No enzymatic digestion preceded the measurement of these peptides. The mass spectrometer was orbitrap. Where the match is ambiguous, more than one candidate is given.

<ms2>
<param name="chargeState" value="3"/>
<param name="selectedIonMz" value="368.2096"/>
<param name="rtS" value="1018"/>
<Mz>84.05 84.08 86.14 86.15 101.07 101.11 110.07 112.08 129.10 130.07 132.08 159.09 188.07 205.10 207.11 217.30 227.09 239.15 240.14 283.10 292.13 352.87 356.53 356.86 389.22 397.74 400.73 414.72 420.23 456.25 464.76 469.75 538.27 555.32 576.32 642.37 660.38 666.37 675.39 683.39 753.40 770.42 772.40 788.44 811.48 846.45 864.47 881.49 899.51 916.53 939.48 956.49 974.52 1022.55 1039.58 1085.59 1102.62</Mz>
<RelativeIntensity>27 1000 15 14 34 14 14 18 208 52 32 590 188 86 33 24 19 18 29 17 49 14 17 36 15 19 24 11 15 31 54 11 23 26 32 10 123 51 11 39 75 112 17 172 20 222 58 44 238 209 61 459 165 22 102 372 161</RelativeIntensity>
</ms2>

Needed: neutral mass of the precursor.
Evaluating 3 × (m/z − 1.00728) gives 1101.607 Da.

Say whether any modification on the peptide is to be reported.
No modifications to list.

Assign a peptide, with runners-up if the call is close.
1) KQGNVRKSW: near certain, 99%

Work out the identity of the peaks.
{"y1": 205.10, "y2": 292.13, "y3": 420.23, "y4": 576.32, "y5": 675.39, "y7": 846.45, "y8": 974.52, "b6": 683.39, "b7": 811.48, "y6-NH3": 772.40, "y7-H2O²⁺": 414.72, "y8-H2O": 956.49, "b2-H2O": 239.15, "b2-NH3": 240.14, "b6-NH3": 666.37, "b7-NH3²⁺": 397.74, "b8-NH3": 881.49, "a1": 101.11, "Imm-Q-NH3": 84.05, "Imm-K-NH3": 84.08, "Imm-Q": 101.07, "Imm-W": 159.09}

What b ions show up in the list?
b6 and b7.